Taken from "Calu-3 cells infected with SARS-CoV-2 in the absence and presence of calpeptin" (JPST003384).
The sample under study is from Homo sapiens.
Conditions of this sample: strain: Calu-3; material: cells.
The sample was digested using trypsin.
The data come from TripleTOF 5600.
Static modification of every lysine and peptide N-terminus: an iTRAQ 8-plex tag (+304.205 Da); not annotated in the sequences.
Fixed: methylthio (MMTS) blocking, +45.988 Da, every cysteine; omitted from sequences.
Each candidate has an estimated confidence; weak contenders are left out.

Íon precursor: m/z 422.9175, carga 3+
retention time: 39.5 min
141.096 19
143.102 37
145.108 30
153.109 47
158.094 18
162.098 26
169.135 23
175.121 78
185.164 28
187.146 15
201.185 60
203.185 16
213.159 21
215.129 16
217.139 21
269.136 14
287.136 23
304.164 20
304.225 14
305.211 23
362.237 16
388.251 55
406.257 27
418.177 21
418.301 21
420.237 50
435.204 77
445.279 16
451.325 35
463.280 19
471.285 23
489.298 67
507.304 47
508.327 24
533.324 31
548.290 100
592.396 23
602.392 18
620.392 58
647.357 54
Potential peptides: {"TTLVIMER": "near certain"}
Formula: C48[13C]7H99N14[15N]O16S
Calculated mass: 1265.7320 Da
Precursor error: -1.1 ppm
Share of listed intensity explained: 51%
Bond coverage: 7 of 7
Taxon: Homo sapiens
Peak annotations: 158.094 is y1-NH3, 175.121 is y1, 185.164 is LV-CO internal, 213.159 is LV internal, 287.136 is y2-NH3, 304.164 is y2, 406.257 is b1, 418.177 is y3-NH3, 435.204 is y3, 489.298 is b2-H2O, 507.304 is b2, 548.290 is y4, 592.396 is a3, 602.392 is b3-H2O, 620.392 is b3, 647.357 is y5